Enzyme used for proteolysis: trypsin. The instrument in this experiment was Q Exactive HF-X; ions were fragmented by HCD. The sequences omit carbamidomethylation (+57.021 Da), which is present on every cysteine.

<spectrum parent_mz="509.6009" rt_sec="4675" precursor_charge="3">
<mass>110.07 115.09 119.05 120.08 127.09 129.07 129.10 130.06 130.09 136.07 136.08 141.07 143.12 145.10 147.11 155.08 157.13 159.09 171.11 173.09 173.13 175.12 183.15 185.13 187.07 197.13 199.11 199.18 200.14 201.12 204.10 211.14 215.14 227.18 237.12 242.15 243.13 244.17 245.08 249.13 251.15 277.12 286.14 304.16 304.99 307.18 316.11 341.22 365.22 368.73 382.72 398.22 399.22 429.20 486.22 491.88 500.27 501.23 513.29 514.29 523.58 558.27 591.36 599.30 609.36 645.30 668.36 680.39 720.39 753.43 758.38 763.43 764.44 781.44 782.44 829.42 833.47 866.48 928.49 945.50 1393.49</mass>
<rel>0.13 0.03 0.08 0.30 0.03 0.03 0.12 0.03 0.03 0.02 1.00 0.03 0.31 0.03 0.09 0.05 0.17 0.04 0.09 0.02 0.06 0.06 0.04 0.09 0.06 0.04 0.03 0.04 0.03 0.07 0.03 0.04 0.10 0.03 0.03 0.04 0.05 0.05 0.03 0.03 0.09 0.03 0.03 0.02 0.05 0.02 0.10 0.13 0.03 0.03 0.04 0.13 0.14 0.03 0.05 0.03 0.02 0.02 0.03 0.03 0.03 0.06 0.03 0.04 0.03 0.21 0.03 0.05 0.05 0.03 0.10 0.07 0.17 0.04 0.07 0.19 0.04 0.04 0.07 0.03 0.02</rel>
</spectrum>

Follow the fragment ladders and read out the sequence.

Precursor record: m/z 509.6009 | charge 3+ | neutral mass 1525.781 Da.

Here is the y series, read from the C-terminus and starting from water plus a proton (19.018):
y1 147.11: +128.09 = K
y2 244.17: +97.06 = P
y3 341.22: +97.05 = P
y5 558.27: +217.05 = a gap that fits C(+57.02) + G (order open)
y6 645.30: +87.03 = S
y7 758.38: +113.08 = L/I
y8 829.42: +71.04 = A
y9 928.49: +99.07 = V
From the final y ion to the whole peptide (MH+): 598.30 = an open gap

b ions: N-terminus first, starting mass one proton (1.007):
b2 171.11: +170.10 = a gap that fits A + V, or G + L/I (order open)
b3 242.15: +71.04 = A
b5 486.22: +244.07 = a gap that fits D + E, or M(+15.99) + P (order open)
b6 599.30: +113.08 = L/I

These steps get as far as [170.10]A[244.07]LVALS[217.05]PPK, leaving the gaps open. L = Leu or Ile.

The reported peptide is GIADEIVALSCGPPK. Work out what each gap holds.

- GI: calculated 170.106, observed 170.10
- DE: calculated 244.070, observed 244.07
- C(cam)G: calculated 217.052, observed 217.05
Peptide mass: 1525.781 Da (calculated).

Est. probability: 0.99
Explained peaks:
143.12 → a2
645.30 → y6
829.42 → y8
341.22 → y3
129.10 → y1-H2O
316.11 → int. ADE
758.38 → y7
147.11 → y1
171.11 → b2
928.49 → y9
558.27 → y5
486.22 → b5
244.17 → y2
599.30 → b6
242.15 → b3
130.09 → y1-NH3
429.20 → int. IADE